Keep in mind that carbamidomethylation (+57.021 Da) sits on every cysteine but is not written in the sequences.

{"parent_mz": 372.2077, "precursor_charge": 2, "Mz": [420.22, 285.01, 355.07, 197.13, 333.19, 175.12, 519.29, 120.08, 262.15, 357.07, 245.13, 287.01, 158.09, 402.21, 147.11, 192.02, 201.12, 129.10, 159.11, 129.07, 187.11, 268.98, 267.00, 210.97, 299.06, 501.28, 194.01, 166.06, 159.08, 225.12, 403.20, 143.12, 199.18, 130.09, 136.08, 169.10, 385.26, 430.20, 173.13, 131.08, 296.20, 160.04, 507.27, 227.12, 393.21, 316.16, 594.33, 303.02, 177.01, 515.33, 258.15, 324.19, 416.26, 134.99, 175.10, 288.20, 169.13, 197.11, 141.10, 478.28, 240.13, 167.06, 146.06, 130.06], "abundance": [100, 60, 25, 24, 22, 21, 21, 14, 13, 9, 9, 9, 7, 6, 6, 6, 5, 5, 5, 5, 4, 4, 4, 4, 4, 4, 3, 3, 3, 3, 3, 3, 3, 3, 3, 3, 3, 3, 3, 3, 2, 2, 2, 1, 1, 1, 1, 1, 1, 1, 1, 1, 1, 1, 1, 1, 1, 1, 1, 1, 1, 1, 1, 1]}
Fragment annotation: internal SA-CO 131.08; y1-NH3 158.09; internal SA 159.08; internal VS-CO 159.11; internal VS-H2O 169.10; y1 175.12; internal VS 187.11; a2 197.13; b2 225.12; internal VSA-H2O 240.13; y2-NH3 245.13; internal VSA 258.15; y2 262.15; a3 296.20; y3-NH3 316.16; b3 324.19; y3 333.19; b4-H2O 393.21; y4-H2O 402.21; y4-NH3 403.20; y4 420.22; y5-H2O 501.28; y5 519.29
Possible peptides:
1. (pyro)-QIVSASR (prob. 99%)
Molecular formula: C31H54N10O11
Error: +4.7 ppm
Bond coverage: 5 of 6
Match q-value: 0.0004
Measured neutral mass: 742.401 Da
Residues whose order the peaks leave open: Q1-I2

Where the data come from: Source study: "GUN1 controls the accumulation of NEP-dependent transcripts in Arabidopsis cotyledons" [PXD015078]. The sample analysed here came from Arabidopsis thaliana. Conditions of this sample: strain: Col-0; genotype: wild type; material: seedlings (cotyledons); treatment: lincomycin; time: 6 days after sowing; extract: soluble protein fraction. Digestion protease: trypsin. Acquisition was done on Q Exactive.